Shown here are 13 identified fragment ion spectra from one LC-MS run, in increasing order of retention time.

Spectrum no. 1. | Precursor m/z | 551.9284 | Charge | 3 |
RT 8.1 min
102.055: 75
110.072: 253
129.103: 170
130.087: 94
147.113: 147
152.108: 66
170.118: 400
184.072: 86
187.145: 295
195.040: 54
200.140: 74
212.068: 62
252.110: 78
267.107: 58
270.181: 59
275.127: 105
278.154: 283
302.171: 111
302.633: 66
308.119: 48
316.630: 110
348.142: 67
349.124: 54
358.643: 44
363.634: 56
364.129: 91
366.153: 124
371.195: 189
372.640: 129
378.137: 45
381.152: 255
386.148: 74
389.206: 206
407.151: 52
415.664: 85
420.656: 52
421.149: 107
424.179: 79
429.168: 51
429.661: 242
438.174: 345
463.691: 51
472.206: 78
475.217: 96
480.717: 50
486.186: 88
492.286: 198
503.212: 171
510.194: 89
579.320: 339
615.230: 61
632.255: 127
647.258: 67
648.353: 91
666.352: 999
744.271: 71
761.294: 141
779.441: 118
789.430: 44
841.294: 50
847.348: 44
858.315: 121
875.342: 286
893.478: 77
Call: NNHHEENISSK[hydroxyisobutyryl]MK - 0.90
Protein match: Spectrin alpha chain, non-erythrocytic 1 (Sptan1, P16546) | Taxon: Mus musculus | Observed mass: 1652.763 Da | Order not shown by the fragments: N1-H3
Labelled peaks: 666.352: y5; 438.174: b7(2+); 579.320: y4; 875.342: b7; 278.154: y2; 381.152: b6(2+); 110.072: imm. H; 429.661: b7-NH3(2+); 389.206: internal-SSK[hydroxyisobutyryl]; 492.286: y3; 371.195: internal-SSK[hydroxyisobutyryl]-H2O; 503.212: b4; 129.103: y1-H2O; 147.113: y1; 761.294: b6; 372.640: b6-NH3(2+); 632.255: b5; 366.153: b3; 858.315: b7-NH3; 779.441: y6; 302.171: internal-SK[hydroxyisobutyryl]; 316.630: b5(2+); 275.127: internal-HH; 475.217: a4; 130.087: y1-NH3; 510.194: internal-HEEN; 486.186: b4-NH3; 252.110: b4(2+); 893.478: y7; 102.055: imm. E; 744.271: b6-NH3; 348.142: b3-H2O; 212.068: b2-NH3; 615.230: b5-NH3; 267.107: internal-HE; 349.124: b3-NH3; 429.168: b7-H2O(2+); 308.119: b5-NH3(2+); 847.348: a7

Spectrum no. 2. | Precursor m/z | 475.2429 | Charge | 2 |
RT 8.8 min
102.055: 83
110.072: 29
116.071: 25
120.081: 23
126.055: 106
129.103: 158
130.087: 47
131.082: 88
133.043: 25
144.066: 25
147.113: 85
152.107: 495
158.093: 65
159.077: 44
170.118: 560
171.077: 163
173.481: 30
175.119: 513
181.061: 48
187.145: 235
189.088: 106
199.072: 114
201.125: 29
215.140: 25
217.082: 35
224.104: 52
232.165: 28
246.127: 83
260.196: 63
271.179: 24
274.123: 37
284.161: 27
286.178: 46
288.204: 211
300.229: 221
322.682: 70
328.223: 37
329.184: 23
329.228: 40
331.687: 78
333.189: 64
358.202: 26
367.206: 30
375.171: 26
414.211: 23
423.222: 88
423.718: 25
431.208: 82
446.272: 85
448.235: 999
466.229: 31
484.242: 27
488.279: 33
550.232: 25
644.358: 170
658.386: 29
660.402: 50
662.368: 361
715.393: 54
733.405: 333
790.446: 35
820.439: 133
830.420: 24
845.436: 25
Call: ESAK[hydroxyisobutyryl]C[Carbamidomethyl]IR - 0.90
Protein match: Kinesin-like protein KIF21A (Kif21a, Q9QXL2) | Taxon: Mus musculus | Observed mass: 948.471 Da | Order not shown by the fragments: none
Labelled peaks: 448.235: y3; 175.119: y1; 662.368: y4; 733.405: y5; 288.204: y2; 644.358: y4-H2O; 820.439: y6; 199.072: b2-H2O; 189.088: a2; 131.082: internal-SA-CO; 246.127: internal-C[Carbamidomethyl]I-CO; 102.055: a1; 431.208: y3-NH3; 331.687: y4(2+); 158.093: y1-NH3; 286.178: internal-AK[hydroxyisobutyryl]; 159.077: internal-SA; 274.123: internal-C[Carbamidomethyl]I; 217.082: b2; 367.206: y5(2+); 484.242: b4-H2O; 375.171: internal-K[hydroxyisobutyryl]C[Carbamidomethyl]; 133.043: imm. C(cam); 271.179: y2-NH3

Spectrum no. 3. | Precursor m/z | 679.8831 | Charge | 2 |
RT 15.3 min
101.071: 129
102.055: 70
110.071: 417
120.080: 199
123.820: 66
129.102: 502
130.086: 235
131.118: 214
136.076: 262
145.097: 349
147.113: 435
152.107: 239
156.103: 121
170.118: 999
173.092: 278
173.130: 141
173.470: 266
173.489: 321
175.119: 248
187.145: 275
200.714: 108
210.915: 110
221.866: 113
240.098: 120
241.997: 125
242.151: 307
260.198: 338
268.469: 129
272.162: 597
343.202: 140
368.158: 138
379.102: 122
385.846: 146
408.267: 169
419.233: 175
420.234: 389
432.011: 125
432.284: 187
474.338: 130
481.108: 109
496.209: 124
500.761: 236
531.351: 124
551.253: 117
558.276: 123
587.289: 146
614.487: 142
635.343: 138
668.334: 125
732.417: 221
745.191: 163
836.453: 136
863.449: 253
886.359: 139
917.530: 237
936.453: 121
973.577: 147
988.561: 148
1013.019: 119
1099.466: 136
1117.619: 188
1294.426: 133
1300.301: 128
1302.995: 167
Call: IQEAGTEVVK[hydroxyisobutyryl]AK - 0.90
Protein match: Malate dehydrogenase, mitochondrial (Mdh2, P08249) | Taxon: Mus musculus | Observed mass: 1357.752 Da | Order not shown by the fragments: I1-Q2, G5-V8, K10-A11
Labelled peaks: 129.102: y1-H2O; 147.113: y1; 242.151: b2; 917.530: y8; 130.086: y1-NH3; 1117.619: y10; 432.284: y3; 988.561: y9; 343.202: a3; 101.071: imm. Q; 531.351: y4; 102.055: imm. E

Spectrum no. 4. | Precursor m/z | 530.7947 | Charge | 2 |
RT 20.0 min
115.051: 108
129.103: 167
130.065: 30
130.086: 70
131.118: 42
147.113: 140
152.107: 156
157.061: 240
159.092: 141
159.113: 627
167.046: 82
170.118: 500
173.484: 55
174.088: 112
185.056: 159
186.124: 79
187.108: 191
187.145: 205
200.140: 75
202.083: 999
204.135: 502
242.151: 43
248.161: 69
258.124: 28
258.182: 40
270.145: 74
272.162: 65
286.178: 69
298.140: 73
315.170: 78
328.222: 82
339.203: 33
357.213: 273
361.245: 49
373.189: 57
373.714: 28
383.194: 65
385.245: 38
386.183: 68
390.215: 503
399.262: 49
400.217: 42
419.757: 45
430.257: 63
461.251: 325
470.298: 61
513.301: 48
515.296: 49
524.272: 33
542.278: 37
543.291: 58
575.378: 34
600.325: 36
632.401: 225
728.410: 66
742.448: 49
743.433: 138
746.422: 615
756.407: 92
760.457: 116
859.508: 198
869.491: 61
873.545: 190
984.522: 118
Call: SNIK[hydroxyisobutyryl]AAWGK - 0.90
Observed mass: 1059.575 Da | Order not shown by the fragments: S1-N2, K4-A5
Labelled peaks: 202.083: b2; 746.422: y6; 390.215: y3; 204.135: y2; 461.251: y4; 357.213: internal-K[hydroxyisobutyryl]AA; 859.508: y7; 187.108: y2-NH3; 129.103: y1-H2O; 185.056: b2-NH3; 159.092: imm. W; 147.113: y1; 174.088: a2; 328.222: internal-IK[hydroxyisobutyryl]; 186.124: y2-H2O; 315.170: b3; 298.140: b3-NH3; 130.086: y1-NH3; 286.178: internal-K[hydroxyisobutyryl]A; 386.183: internal-AAWG; 430.257: y7(2+); 470.298: internal-IK[hydroxyisobutyryl]AA; 543.291: internal-K[hydroxyisobutyryl]AAW; 373.189: y3-NH3; 399.262: internal-IK[hydroxyisobutyryl]A; 513.301: internal-NIK[hydroxyisobutyryl]A; 258.182: internal-K[hydroxyisobutyryl]A-CO; 258.124: internal-AW; 373.714: y6(2+)

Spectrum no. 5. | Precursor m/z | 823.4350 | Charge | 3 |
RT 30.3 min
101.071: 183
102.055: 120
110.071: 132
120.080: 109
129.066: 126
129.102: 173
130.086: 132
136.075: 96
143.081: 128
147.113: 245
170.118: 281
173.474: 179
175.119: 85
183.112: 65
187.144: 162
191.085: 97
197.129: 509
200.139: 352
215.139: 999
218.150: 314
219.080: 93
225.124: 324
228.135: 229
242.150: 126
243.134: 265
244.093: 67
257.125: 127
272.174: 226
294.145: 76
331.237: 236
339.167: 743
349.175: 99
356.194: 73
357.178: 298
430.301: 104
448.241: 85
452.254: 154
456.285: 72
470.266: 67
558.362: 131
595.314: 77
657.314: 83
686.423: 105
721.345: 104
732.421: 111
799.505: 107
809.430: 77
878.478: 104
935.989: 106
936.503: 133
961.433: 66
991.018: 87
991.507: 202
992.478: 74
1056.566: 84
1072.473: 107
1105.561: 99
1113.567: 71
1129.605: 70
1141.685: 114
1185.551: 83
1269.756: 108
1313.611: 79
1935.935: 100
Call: EINLQDYEGHQK[hydroxyisobutyryl]QLQQVIAK - 0.85
Observed mass: 2467.283 Da | Order not shown by the fragments: E1-I2, Y7-E8, G9-H10, K12-Q13
Labelled peaks: 215.139: a2; 339.167: b3-H2O; 200.139: y2-H2O; 225.124: b2-H2O; 218.150: y2; 357.178: b3; 243.134: b2; 147.113: y1; 331.237: y3; 228.135: internal-IN; 991.507: y16-NH3(2+); 101.071: imm. Q; 129.102: y1-H2O; 452.254: b4-H2O; 110.071: imm. H; 130.086: y1-NH3; 558.362: y5; 257.125: internal-QQ; 242.150: internal-LQ; 102.055: a1; 1141.685: y9; 732.421: y12(2+); 1269.756: y10; 799.505: y7; 935.989: y15(2+); 686.423: y6; 430.301: y4; 878.478: y14(2+); 136.075: imm. Y; 991.018: y16-H2O(2+); 1056.566: y17(2+); 356.194: internal-NLQ; 456.285: internal-K[hydroxyisobutyryl]QL; 1113.567: y18(2+); 244.093: internal-QD; 470.266: b4

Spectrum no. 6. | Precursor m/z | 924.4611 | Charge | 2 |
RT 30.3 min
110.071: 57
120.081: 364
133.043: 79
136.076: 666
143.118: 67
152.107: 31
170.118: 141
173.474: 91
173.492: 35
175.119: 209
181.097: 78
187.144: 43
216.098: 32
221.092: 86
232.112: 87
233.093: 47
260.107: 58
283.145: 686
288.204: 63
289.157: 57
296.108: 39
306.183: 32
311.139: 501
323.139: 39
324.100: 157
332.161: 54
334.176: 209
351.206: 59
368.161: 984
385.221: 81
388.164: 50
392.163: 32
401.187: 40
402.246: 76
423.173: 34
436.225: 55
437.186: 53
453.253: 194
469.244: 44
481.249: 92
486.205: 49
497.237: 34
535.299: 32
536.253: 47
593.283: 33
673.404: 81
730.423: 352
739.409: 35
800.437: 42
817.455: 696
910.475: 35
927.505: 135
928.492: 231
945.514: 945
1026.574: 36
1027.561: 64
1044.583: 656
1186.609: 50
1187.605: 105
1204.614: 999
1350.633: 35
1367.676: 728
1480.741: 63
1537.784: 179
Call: FYGLYC[Carbamidomethyl]VQSGGK[hydroxyisobutyryl]NIR - 0.90
Protein match: Phosphatidylinositol 4-phosphate 5-kinase type-1 gamma (Pip5k1c, O70161) | Taxon: Mus musculus | Observed mass: 1846.908 Da | Order not shown by the fragments: F1-Y2, G11-K12
Labelled peaks: 1204.614: y10; 368.161: b3; 945.514: y8; 1367.676: y11; 817.455: y7; 283.145: a2; 136.076: imm. Y; 1044.583: y9; 311.139: b2; 120.081: imm. F; 730.423: y6; 928.492: y8-NH3; 334.176: internal-YGL; 175.119: y1; 453.253: a4; 1537.784: y13; 324.100: internal-YC[Carbamidomethyl]; 927.505: y8-H2O; 481.249: b4; 232.112: internal-C[Carbamidomethyl]V-CO; 221.092: internal-YG; 673.404: y5; 385.221: y3-NH3; 133.043: imm. C(cam); 402.246: y3; 1027.561: y9-NH3; 288.204: y2; 260.107: internal-C[Carbamidomethyl]V; 437.186: internal-LYC[Carbamidomethyl]; 1186.609: y10-H2O; 388.164: internal-C[Carbamidomethyl]VQ; 536.253: internal-LYC[Carbamidomethyl]V; 296.108: internal-YC[Carbamidomethyl]-CO; 1026.574: y9-H2O; 423.173: internal-YC[Carbamidomethyl]V; 216.098: internal-QS

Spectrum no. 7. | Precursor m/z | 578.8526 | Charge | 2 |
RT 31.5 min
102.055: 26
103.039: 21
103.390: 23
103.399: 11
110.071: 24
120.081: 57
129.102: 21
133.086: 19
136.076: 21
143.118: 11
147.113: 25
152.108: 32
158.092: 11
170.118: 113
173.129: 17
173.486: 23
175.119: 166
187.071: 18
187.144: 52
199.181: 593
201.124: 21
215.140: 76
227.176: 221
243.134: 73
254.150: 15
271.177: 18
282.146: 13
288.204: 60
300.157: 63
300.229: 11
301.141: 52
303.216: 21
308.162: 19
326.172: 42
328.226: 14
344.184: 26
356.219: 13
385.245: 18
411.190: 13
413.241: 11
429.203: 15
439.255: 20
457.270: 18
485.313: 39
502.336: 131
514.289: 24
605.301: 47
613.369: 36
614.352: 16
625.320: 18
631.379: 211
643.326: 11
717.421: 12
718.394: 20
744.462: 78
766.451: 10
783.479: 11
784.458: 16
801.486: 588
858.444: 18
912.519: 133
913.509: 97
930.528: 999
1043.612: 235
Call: ILEGLEK[hydroxyisobutyryl]LR - 0.90
Protein match: Microtubule-associated protein 1A (Map1a, Q9QYR6) | Taxon: Mus musculus | Observed mass: 1155.691 Da | Order not shown by the fragments: none
Labelled peaks: 930.528: y7; 199.181: a2; 801.486: y6; 1043.612: y8; 227.176: b2; 631.379: y4; 175.119: y1; 912.519: y7-H2O; 502.336: y3; 913.509: y7-NH3; 744.462: y5; 215.140: internal-LE-CO; 243.134: internal-LE; 300.157: internal-LEG; 288.204: y2; 326.172: internal-EK[hydroxyisobutyryl]-H2O; 485.313: y3-NH3; 613.369: y4-H2O; 102.055: imm. E; 344.184: internal-EK[hydroxyisobutyryl]; 514.289: internal-GLEK[hydroxyisobutyryl]; 439.255: internal-LEK[hydroxyisobutyryl]-H2O; 385.245: a4; 187.071: internal-EG; 271.177: y2-NH3; 457.270: internal-LEK[hydroxyisobutyryl]; 614.352: y4-NH3; 784.458: y6-NH3; 328.226: a3; 356.219: b3; 282.146: internal-LEG-H2O; 158.092: y1-NH3; 783.479: y6-H2O; 413.241: b4

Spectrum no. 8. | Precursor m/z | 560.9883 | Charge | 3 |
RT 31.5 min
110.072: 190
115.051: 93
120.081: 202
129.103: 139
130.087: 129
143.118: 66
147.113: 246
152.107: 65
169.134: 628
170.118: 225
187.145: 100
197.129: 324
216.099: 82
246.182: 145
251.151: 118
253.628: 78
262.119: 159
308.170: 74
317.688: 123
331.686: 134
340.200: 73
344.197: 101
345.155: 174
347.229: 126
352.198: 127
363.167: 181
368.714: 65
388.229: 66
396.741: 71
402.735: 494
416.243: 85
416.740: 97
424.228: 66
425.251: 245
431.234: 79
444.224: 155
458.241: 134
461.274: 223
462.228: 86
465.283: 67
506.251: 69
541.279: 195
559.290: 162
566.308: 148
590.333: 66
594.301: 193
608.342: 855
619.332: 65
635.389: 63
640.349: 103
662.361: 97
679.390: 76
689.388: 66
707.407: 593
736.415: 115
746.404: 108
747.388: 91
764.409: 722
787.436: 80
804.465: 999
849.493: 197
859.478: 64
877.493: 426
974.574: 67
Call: GGQK[hydroxyisobutyryl]HLGLPVFNTVK - 0.90
Protein match: Succinate--CoA ligase [ADP/GDP-forming] subunit alpha, mitochondrial (Suclg1, Q9WUM5) | Taxon: Mus musculus | Observed mass: 1679.943 Da | Order not shown by the fragments: Q3-H5
Labelled peaks: 804.465: y7; 608.342: y5; 764.409: b7; 169.134: internal-PV-CO; 707.407: y6; 402.735: y7(2+); 877.493: b8; 197.129: internal-PV; 147.113: y1; 461.274: y4; 120.081: imm. F; 849.493: a8; 594.301: b5; 110.072: imm. H; 363.167: internal-FNT; 345.155: internal-FNT-H2O; 559.290: internal-PVFNT; 262.119: internal-FN; 566.308: a5; 246.182: y2; 129.103: y1-H2O; 458.241: internal-PVFN; 130.087: y1-NH3; 352.198: internal-K[hydroxyisobutyryl]H; 347.229: y3; 251.151: internal-HL; 736.415: a7; 746.404: b7-H2O; 344.197: internal-PVF; 115.051: b2; 747.388: b7-NH3; 216.099: internal-NT; 787.436: y7-NH3; 465.283: internal-K[hydroxyisobutyryl]HL; 974.574: y9; 590.333: y5-H2O; 859.478: b8-H2O

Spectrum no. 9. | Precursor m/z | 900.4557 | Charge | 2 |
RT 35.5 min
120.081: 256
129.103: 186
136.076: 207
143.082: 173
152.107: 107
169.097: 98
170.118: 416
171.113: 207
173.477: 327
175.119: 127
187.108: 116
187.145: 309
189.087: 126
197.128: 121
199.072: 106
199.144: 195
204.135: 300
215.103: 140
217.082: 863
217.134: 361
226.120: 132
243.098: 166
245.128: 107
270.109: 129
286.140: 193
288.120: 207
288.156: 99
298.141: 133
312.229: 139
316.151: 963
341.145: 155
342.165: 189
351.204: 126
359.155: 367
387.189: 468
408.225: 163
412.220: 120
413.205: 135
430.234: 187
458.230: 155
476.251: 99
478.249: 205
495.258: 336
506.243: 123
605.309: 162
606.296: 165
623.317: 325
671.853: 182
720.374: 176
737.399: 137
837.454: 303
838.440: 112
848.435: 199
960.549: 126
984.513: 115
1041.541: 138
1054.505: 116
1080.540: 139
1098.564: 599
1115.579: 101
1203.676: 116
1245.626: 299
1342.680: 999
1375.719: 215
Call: TDVAAPFGGFK[hydroxyisobutyryl]QSGFGK - 0.90
Protein match: Cytosolic 10-formyltetrahydrofolate dehydrogenase (Aldh1l1, Q8R0Y6) | Taxon: Mus musculus | Observed mass: 1798.897 Da | Order not shown by the fragments: T1-D2, G16-K17
Labelled peaks: 1342.680: y12; 316.151: b3; 217.082: b2; 1098.564: y10; 387.189: b4; 217.134: internal-PF-CO; 495.258: y5; 623.317: y6; 837.454: y7; 204.135: y2; 1245.626: y11; 120.081: imm. F; 171.113: internal-VA; 286.140: internal-DVA; 430.234: a5; 129.103: y1-H2O; 720.374: internal-PFGGFK[hydroxyisobutyryl]; 143.082: internal-AA; 606.296: y6-NH3; 408.225: y4; 605.309: y6-H2O; 458.230: b5; 215.103: internal-DV; 1041.541: y9; 298.141: b3-H2O; 189.087: a2; 351.204: y3; 506.243: internal-PFGGF; 187.108: y2-NH3; 984.513: y8; 245.128: internal-PF; 199.072: b2-H2O; 476.251: internal-GGFK[hydroxyisobutyryl]; 288.156: a3; 169.097: internal-AP

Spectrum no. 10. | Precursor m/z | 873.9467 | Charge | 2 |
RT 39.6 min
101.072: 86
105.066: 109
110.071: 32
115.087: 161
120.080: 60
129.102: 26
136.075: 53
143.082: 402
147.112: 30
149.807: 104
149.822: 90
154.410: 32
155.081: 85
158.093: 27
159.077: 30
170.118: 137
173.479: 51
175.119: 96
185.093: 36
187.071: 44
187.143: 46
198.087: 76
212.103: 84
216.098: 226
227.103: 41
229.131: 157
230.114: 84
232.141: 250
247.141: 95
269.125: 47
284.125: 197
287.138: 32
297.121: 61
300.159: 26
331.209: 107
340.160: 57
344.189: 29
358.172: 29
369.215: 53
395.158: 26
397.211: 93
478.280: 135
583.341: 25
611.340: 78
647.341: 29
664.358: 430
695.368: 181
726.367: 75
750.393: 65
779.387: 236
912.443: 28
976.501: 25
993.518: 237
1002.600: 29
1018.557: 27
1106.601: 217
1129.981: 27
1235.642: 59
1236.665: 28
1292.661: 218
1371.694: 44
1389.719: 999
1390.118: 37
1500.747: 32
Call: AASQPGELK[hydroxyisobutyryl]DWFVGR - 0.90
Protein match: Carboxypeptidase E (Cpe, Q00493) | Taxon: Mus musculus | Observed mass: 1745.879 Da | Order not shown by the fragments: none
Labelled peaks: 1389.719: y11; 664.358: y5; 143.082: b2; 232.141: y2; 993.518: y7; 779.387: y6; 216.098: internal-SQ; 1292.661: y10; 1106.601: y8; 284.125: internal-PGE; 695.368: y11(2+); 115.087: a2; 478.280: y4; 331.209: y3; 175.119: y1; 397.211: internal-PGEL; 101.072: imm. Q; 155.081: internal-PG; 230.114: b3; 212.103: b3-H2O; 611.340: internal-PGELK[hydroxyisobutyryl]; 198.087: internal-SQ-H2O; 726.367: internal-PGELK[hydroxyisobutyryl]D; 750.393: y12-H2O(2+); 120.080: imm. F; 1235.642: y9; 340.160: b4-H2O; 269.125: internal-ASQ-H2O; 187.071: internal-GE; 287.138: internal-ASQ; 1500.747: y12-NH3; 159.077: internal-AS; 358.172: b4; 158.093: y1-NH3

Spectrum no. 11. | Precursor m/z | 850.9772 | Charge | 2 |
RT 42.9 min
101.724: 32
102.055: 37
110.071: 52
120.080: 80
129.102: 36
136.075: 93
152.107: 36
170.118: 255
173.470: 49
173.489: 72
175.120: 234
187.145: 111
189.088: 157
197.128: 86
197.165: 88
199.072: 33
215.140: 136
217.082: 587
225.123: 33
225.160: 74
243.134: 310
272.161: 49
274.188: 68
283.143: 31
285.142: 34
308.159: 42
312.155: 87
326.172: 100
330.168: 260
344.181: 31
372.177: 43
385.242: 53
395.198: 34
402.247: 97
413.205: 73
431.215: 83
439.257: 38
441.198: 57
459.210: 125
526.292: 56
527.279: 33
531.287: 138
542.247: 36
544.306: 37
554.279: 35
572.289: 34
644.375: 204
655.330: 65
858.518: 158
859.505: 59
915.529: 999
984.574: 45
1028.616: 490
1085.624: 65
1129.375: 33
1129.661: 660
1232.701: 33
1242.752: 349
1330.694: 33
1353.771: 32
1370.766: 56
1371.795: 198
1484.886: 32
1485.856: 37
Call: SELELTLGK[hydroxyisobutyryl]LEQVR - 0.90
Protein match: Plectin (Plec, Q9QXS1) | Taxon: Mus musculus | Observed mass: 1699.940 Da | Order not shown by the fragments: S1-E2, G8-K9
Labelled peaks: 915.529: y7; 1129.661: y9; 217.082: b2; 1028.616: y8; 1242.752: y10; 243.134: internal-EL; 330.168: b3; 175.120: y1; 644.375: y5; 1371.795: y11; 189.088: a2; 531.287: y4; 215.140: internal-LT; 459.210: b4; 187.145: internal-LT-CO; 326.172: internal-ELT-H2O; 402.247: y3; 312.155: b3-H2O; 197.128: internal-LT-H2O; 431.215: a4; 274.188: y2; 655.330: b6-H2O; 441.198: b4-H2O; 272.161: internal-GK[hydroxyisobutyryl]; 372.177: internal-ELE; 102.055: imm. E; 554.279: b5-H2O; 572.289: b5; 225.123: internal-EL-H2O; 199.072: b2-H2O; 1353.771: y11-H2O; 1484.886: y12; 344.181: internal-ELT

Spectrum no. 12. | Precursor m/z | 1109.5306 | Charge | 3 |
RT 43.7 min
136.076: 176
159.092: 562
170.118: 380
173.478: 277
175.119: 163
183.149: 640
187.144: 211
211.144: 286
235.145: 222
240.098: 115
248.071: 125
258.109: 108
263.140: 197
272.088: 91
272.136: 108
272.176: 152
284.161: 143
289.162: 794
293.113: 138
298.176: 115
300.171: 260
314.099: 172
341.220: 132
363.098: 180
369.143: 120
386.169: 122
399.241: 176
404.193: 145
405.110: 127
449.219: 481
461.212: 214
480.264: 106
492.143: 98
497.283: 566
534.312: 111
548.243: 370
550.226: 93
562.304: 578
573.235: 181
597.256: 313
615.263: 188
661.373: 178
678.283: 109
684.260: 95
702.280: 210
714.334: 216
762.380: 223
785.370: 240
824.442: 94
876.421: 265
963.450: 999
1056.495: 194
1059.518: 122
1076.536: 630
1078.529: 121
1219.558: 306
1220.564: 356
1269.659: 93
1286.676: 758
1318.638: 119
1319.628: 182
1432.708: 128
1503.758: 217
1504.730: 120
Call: YVWLVYEQEQPLSC[Carbamidomethyl]DEPILSNK[hydroxyisobutyryl]SGDNR selected as M+1 - 0.85
Protein match: Phosphatidylethanolamine-binding protein 1 (Pebp1, P70296) | Taxon: Mus musculus | Observed mass: 3325.570 Da (M+1 peak) | Order not shown by the fragments: Y1-V2, E7-E16, P17-I18
Labelled peaks: 963.450: y8; 289.162: y2; 1286.676: y11; 183.149: internal-PL-CO; 1076.536: y9; 562.304: b4; 159.092: imm. W; 449.219: b3; 548.243: y5; 211.144: internal-PL; 876.421: y7; 300.171: internal-WL; 762.380: y6; 235.145: a2; 461.212: y4; 702.280: internal-PLSC[Carbamidomethyl]DE; 263.140: b2; 573.235: internal-PLSC[Carbamidomethyl]D; 363.098: internal-SC[Carbamidomethyl]D; 661.373: b5; 399.241: internal-VWL; 136.076: imm. Y; 175.119: y1; 272.176: internal-WL-CO; 404.193: y3; 293.113: internal-YE; 405.110: internal-C[Carbamidomethyl]DE; 248.071: internal-SC[Carbamidomethyl]; 1059.518: y9-NH3; 386.169: internal-QEQ; 298.176: internal-PLS; 240.098: internal-EQ-H2O; 534.312: a4; 272.136: y2-NH3; 258.109: internal-EQ; 492.143: internal-SC[Carbamidomethyl]DE; 824.442: b6; 1269.659: y11-NH3

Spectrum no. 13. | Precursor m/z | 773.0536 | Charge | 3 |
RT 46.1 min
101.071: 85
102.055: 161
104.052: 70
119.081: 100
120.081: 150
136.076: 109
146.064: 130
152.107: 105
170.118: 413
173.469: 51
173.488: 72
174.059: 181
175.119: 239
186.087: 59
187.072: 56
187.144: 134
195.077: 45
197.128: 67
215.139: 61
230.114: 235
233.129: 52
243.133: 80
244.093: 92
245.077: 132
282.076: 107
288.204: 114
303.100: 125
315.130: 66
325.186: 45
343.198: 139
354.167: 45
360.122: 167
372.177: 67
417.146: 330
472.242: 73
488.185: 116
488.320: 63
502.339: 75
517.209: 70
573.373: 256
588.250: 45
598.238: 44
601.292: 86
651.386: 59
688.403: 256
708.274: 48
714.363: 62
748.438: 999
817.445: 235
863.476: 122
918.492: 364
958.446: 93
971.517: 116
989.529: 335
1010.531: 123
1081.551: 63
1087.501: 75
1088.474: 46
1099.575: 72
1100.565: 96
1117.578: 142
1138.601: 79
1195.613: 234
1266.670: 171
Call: TQLEELEDELQATEDAK[hydroxyisobutyryl]LR - 0.90
Observed mass: 2316.139 Da | Order not shown by the fragments: T1-Q2, E5-L6, E7-D8, E9-L10
Labelled peaks: 918.492: y7; 989.529: y8; 688.403: y5; 573.373: y4; 175.119: y1; 817.445: y6; 230.114: b2; 102.055: imm. E; 1117.578: y9; 343.198: b3; 971.517: y8-H2O; 288.204: y2; 1100.565: y9-NH3; 958.446: b8; 101.071: imm. Q; 502.339: y3; 472.242: b4; 1099.575: y9-H2O; 372.177: internal-LEE; 714.363: b6; 325.186: b3-H2O; 354.167: internal-LEE-H2O

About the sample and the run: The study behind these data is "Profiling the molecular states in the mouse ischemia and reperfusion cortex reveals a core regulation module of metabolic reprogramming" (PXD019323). In terms of species, the sample is from Mus musculus. Proteins were cut into peptides with trypsin. Spectra were recorded on Q Exactive Plus using HCD fragmentation.